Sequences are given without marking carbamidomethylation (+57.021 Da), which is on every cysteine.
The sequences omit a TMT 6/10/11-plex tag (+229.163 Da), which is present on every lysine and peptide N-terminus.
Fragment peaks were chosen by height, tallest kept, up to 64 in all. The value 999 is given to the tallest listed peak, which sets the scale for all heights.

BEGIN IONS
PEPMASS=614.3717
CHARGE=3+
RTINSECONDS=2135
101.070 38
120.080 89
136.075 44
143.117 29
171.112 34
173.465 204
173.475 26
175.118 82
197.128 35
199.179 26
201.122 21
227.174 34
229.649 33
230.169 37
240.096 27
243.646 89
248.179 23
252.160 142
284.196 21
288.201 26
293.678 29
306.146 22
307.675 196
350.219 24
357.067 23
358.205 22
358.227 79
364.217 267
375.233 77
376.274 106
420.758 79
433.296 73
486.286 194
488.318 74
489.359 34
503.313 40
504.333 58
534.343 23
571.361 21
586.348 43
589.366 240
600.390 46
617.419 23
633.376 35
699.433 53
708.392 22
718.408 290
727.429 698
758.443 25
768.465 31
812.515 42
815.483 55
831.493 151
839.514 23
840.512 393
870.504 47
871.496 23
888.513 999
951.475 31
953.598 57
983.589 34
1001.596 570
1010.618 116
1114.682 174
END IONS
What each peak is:
175.118 → y1
288.201 → y2
375.233 → y3
488.318 → y4
589.366 → y5
718.408 → y6
831.493 → y7
888.513 → y8
1001.596 → y9
1114.682 → y10
358.227 → b2
486.286 → b3
727.429 → b5
840.512 → b6
953.598 → b7
1010.618 → b8
358.205 → y3-NH3
571.361 → y5-H2O
870.504 → y8-H2O
983.589 → y9-H2O
699.433 → a5
812.515 → a6
143.117 → int. LG-CO
171.112 → int. LG
199.179 → int. LL-CO
201.122 → int. LS
227.174 → int. LL
284.196 → int. LLG
101.070 → immonium Q
230.169 → whole tag
Ranking: {"GAQQLLLGLETLSLR": "99%"}
Modified residues: only the fixed ones
Monoisotopic mass: 1840.0985 Da
Explained intensity: 70%
Bonds covered: 12 of 14
Termini: one end was not made by the enzyme
Order not fixed by the main ion series: G1-A2, Q4-L5

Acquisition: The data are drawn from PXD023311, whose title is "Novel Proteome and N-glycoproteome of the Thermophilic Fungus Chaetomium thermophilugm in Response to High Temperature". Species of origin: Thermochaetoides thermophila. Recorded for this sample: strain: CGMCC 3.17990; material: mycelium; medium: CCM medium; time: 3 days growth; temperature: 30, 50 and 55 °C mixed in one TMT set; fraction: 8. Digest: trypsin. Setup: Q Exactive Plus, HCD.